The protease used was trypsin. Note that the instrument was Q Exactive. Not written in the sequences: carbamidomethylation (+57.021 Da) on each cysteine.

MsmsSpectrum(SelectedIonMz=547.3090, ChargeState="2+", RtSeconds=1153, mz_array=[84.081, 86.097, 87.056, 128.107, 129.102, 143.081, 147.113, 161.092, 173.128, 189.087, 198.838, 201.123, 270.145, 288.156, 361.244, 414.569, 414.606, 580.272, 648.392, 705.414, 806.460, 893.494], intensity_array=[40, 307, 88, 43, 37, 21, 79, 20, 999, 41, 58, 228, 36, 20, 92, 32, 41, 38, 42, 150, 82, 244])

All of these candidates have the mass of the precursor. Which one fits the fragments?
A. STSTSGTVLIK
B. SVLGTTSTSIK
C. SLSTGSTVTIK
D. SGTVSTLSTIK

It is C, SLSTGSTVTIK.

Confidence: very strong
What each peak is: a2 at 173.13; imm(L/I) at 86.10; y9 at 893.49; b2 at 201.12; y7 at 705.41; y3 at 361.24; y8 at 806.46; y1 at 147.11; y6 at 648.39; ST internal at 189.09; imm(K-NH3) at 84.08; y1-H2O at 129.10; b3-H2O at 270.15; ST-CO internal at 161.09; b3 at 288.16